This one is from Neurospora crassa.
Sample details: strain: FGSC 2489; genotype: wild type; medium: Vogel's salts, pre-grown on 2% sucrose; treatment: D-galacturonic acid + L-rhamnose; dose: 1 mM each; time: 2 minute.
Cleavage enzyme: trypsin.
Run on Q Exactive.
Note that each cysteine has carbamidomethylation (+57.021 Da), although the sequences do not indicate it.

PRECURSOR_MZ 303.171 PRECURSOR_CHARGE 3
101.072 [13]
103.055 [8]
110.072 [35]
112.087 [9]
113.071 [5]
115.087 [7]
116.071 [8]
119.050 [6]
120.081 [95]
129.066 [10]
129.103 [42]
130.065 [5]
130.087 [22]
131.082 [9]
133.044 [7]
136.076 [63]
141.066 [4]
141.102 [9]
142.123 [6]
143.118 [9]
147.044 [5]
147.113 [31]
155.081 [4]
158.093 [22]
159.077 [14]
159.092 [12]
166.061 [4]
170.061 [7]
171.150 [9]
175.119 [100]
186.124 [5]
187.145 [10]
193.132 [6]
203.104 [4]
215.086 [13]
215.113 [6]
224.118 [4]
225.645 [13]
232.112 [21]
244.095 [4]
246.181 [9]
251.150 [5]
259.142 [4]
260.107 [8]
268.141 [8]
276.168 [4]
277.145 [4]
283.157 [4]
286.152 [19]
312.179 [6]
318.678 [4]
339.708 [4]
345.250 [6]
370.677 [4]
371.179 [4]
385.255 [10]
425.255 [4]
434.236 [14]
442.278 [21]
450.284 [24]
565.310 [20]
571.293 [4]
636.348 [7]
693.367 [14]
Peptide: LTGADFKR
Estimated confidence: 99%
Modifications: none
Formula: C40H66N12O12
Calculated mass: 906.4923 Da
Explained intensity: 37%
Backbone bonds with an ion: 5 of 7
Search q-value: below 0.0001
Organism: Neurospora crassa
Residues whose order the peaks leave open: L1-T2, F6-K7
Fragment matches: y1 175.119, y3 450.284, y3(2+) 225.645, y4 565.310, y4(2+) 283.157, y5 636.348, y5(2+) 318.678, y6 693.367, y1-NH3 158.093, a2 187.145, int GAD 244.095, immonium R-NH3 112.087, immonium F 120.081